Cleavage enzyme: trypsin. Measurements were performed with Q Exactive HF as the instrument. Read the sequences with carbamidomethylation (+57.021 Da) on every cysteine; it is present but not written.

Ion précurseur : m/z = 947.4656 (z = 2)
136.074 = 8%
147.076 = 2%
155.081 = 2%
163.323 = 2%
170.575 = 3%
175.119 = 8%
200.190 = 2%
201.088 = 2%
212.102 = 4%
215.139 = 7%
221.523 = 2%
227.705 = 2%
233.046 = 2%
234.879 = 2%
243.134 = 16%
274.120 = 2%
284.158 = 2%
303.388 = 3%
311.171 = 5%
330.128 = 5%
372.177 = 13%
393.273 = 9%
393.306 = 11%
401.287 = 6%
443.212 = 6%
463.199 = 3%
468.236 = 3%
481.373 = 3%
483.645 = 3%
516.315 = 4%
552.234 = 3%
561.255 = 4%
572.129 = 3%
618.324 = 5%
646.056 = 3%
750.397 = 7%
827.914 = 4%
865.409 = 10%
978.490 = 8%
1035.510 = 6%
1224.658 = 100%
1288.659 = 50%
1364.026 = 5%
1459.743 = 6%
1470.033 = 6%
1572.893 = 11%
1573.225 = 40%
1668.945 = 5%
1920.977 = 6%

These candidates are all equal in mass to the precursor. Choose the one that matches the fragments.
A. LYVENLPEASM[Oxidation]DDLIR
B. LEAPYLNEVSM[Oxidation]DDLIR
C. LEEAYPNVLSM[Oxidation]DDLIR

C, that is, LEEAYPNVLSM[Oxidation]DDLIR.

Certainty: near certain, 99%
Peak identities: 175.119 (y1) | 401.287 (y3) | 516.315 (y4) | 865.409 (y7) | 978.490 (y8) | 1288.659 (y11) | 243.134 (b2) | 372.177 (b3) | 443.212 (b4) | 1224.658 (y11-CH4SO) | 215.139 (a2) | 311.171 (internal PNV) | 330.128 (internal EEA) | 136.074 (Imm-Y)